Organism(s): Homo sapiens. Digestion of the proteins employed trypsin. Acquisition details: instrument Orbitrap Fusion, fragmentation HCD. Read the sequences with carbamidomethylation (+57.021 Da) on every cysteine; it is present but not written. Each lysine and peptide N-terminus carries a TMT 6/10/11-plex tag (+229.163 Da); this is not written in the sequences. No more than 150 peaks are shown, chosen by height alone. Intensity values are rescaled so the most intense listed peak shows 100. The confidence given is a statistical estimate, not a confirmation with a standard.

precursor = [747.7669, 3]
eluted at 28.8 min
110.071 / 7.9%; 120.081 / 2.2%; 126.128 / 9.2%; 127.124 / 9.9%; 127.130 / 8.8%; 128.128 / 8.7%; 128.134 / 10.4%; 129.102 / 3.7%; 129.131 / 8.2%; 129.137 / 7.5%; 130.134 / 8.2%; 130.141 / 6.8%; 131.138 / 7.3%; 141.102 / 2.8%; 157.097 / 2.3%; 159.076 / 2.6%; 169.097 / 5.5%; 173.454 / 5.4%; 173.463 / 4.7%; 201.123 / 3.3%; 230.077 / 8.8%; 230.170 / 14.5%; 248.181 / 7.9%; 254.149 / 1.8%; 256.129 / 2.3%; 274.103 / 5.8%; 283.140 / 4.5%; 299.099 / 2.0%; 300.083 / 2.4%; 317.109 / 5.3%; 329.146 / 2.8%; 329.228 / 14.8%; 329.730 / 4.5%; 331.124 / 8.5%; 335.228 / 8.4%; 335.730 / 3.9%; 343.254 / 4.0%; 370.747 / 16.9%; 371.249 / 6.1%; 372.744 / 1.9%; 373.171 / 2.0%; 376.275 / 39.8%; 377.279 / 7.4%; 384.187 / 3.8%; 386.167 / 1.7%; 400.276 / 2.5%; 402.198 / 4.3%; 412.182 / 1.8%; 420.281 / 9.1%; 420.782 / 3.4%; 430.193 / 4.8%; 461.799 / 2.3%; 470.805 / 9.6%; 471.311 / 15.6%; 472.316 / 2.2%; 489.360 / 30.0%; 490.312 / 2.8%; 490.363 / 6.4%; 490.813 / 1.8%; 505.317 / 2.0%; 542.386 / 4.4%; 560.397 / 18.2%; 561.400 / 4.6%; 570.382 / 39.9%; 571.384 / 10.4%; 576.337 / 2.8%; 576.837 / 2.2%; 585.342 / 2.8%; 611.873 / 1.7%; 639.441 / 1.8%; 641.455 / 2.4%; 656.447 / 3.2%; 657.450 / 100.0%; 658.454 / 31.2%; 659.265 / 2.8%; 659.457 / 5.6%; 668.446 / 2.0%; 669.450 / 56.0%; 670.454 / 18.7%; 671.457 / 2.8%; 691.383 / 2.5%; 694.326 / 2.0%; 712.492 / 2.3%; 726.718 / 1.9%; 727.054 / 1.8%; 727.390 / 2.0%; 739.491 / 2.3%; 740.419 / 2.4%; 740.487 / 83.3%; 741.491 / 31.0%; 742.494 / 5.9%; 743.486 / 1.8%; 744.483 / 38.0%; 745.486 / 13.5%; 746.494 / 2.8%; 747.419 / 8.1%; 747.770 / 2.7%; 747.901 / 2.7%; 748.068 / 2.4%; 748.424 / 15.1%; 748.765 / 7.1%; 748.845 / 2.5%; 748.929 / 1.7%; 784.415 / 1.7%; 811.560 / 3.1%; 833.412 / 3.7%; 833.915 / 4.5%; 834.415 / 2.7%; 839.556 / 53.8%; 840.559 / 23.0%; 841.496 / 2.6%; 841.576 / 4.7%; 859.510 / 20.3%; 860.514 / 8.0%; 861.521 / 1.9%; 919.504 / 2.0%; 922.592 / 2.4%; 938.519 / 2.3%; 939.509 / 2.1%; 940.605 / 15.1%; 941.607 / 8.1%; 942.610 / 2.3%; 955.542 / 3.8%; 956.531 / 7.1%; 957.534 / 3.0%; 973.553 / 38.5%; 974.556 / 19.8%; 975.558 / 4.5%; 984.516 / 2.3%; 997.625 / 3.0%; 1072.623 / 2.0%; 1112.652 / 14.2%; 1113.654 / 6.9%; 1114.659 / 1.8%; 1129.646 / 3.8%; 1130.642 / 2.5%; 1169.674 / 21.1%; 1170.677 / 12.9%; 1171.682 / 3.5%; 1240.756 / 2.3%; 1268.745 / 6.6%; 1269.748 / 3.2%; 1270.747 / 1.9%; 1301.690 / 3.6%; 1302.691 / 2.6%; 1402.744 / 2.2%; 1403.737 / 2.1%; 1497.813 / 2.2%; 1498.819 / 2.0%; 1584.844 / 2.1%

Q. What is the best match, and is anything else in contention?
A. LGAVVAVTGDGVNDSPALK (firm)

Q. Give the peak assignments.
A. 376.28 y_1; 489.36 y_2; 560.40 y_3; 657.45 y_4; 329.23 y_4^2; 744.48 y_5; 372.74 y_5^2; 859.51 y_6; 973.55 y_7; 1072.62 y_8; 1129.65 y_9; 1301.69 y_11; 1402.74 y_12; 343.25 b_1; 400.28 b_2; 471.31 b_3; 570.38 b_4; 669.45 b_5; 740.49 b_6; 839.56 b_7; 940.61 b_8; 997.63 b_9; 1112.65 b_10; 1169.67 b_11; 1268.75 b_12; 1497.81 b_14; 1584.84 b_15; 542.39 y_3-H2O; 639.44 y_4-H2O; 841.50 y_6-H2O; 955.54 y_7-H2O; 956.53 y_7-NH3; 922.59 b_8-H2O; 641.46 a_5; 712.49 a_6; 811.56 a_7; 747.77 precursor^3; 129.10 int. GV-CO; 141.10 int. PA-CO; 157.10 int. GV; 159.08 int. TG; 169.10 int. PA; 201.12 int. VT; 230.08 int. ND; 256.13 int. SPA; 274.10 int. TGD; 299.10 int. NDS-H2O; 317.11 int. NDS; 329.15 int. VND; 331.12 int. TGDG; 373.17 int. VTGD; 386.17 int. DGVN; 230.17 tag ion; 126.13 tag reporter; 127.12 tag reporter; 127.13 tag reporter; 128.13 tag reporter; 128.13 tag reporter; 129.13 tag reporter; 129.14 tag reporter; 130.13 tag reporter; 130.14 tag reporter; 131.14 tag reporter; 329.73 y_4^2+i; 377.28 y_1+i; 472.32 b_3+i; 490.36 y_2+i; 561.40 y_3+i; 571.38 b_4+i; 658.45 y_4+i; 659.46 y_4+2i; 670.45 b_5+i; 671.46 b_5+2i; 741.49 b_6+i; 742.49 b_6+2i; 745.49 y_5+i; 746.49 y_5+2i; 840.56 b_7+i; 860.51 y_6+i; 861.52 y_6+2i; 941.61 b_8+i; 942.61 b_8+2i; 957.53 y_7-NH3+i; 974.56 y_7+i; 975.56 y_7+2i; 1113.65 b_10+i; 1114.66 b_10+2i; 1130.64 y_9+i; 1170.68 b_11+i; 1171.68 b_11+2i; 1269.75 b_12+i; 1270.75 b_12+2i; 1302.69 y_11+i; 1403.74 y_12+i; 1498.82 b_14+i

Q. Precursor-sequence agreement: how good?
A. Compared with the calculated m/z (747.7667), the error amounts to +0.3 ppm.

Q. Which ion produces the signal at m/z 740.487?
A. m/z 740.487 is assigned as b_6, that is, the first 6 residues (LGAVVA), charge 1+.

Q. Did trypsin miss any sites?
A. None present.

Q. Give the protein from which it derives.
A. Sodium/potassium-transporting ATPase subunit alpha-4 (ATP1A4, Q13733), residues 714 to 732.